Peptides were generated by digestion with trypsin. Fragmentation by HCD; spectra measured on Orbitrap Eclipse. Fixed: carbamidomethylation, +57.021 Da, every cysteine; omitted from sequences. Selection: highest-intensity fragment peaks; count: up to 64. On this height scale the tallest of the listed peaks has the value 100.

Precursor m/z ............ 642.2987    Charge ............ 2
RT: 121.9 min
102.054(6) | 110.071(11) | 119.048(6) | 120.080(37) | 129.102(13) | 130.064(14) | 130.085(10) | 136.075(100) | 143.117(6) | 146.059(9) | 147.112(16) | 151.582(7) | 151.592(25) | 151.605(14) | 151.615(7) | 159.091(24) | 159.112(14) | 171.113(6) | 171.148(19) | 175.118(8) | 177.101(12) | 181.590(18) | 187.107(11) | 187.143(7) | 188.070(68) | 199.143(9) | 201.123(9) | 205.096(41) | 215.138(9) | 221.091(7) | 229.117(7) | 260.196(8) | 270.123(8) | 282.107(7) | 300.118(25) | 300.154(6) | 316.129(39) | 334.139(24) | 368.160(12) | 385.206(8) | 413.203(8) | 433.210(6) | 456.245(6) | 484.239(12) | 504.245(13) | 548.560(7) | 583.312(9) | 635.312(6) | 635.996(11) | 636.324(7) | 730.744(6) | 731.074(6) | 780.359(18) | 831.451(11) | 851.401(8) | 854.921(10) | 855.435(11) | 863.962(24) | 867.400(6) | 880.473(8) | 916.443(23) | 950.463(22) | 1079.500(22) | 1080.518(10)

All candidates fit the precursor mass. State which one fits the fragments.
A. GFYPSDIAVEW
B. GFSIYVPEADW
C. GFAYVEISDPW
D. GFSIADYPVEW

A

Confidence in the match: firm
Peaks accounted for:
* 102.054 = E immonium
* 120.080 = F immonium
* 136.075 = Y immonium
* 143.117 = internal-AV-CO
* 159.091 = W immonium
* 171.113 = internal-AV
* 177.101 = a2
* 201.123 = internal-DI-CO
* 205.096 = b2
* 229.117 = internal-DI
* 282.107 = internal-PSD-H2O
* 300.118 = internal-PSD
* 300.154 = internal-DIA
* 316.129 = y2-H2O
* 334.139 = y2
* 368.160 = b3
* 413.203 = internal-PSDI
* 433.210 = y3
* 484.239 = internal-PSDIA
* 504.245 = y4
* 583.312 = internal-PSDIAV
* 780.359 = b7
* 851.401 = b8
* 916.443 = y8
* 950.463 = b9
* 1079.500 = b10